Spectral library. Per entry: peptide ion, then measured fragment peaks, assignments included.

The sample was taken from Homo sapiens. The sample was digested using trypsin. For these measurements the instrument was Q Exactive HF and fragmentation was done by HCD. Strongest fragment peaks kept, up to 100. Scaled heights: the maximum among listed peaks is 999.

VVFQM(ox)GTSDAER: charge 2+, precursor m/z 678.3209
-----
1157.497 408 = y10
1129.578 244
1093.500 369 = y10-CH4SO
1081.567 76
1010.423 281 = y9
994.419 69
993.396 137 = y9-NH3
983.446 86
946.421 201 = y9-CH4SO
929.385 115
882.366 952 = y8
864.339 70
855.416 131
850.330 74
818.368 518 = y8-CH4SO
817.377 88
801.392 176
735.328 999 = y7
646.317 88 = prec-CH4SO++
614.380 702
613.366 105
579.249 244 = y10++
577.260 194 = y5
565.297 220
561.732 414
559.245 87 = y5-H2O
547.249 145 = y10-CH4SO++
530.237 75
518.259 76
515.251 75
505.715 79 = y9++
496.710 294 = y9-H2O++
490.229 96 = y4
488.197 100
487.253 188
466.228 90
464.707 73
441.686 75 = y8++
418.083 67
375.201 329 = y3
304.162 76 = y2
299.672 81
294.181 173
288.204 138
286.145 85
277.087 85
276.170 103
276.135 550
275.173 149
272.173 131
261.158 83
259.107 102
259.075 127
258.146 277
257.161 71
249.093 96
246.182 123
244.093 69
229.119 68
227.176 134
226.120 81
219.150 87
217.082 67
216.099 96
213.160 103
213.087 87
203.940 58
201.123 168
200.140 59
199.181 377
199.145 686 = b2
185.166 99
185.093 84
175.120 591 = y1
173.130 80
171.150 737 = a2
171.114 124
165.913 58
165.103 258
154.051 78
147.114 382
143.231 55
136.076 181
130.086 163
130.065 81
129.103 370
129.066 61
128.071 83
120.081 880 = immonium F
113.072 72
112.332 60
112.087 73 = immonium R-NH3
110.072 319
102.826 58
102.056 112 = immonium E
101.072 237 = immonium Q
-----
Reliability: very strong, 99%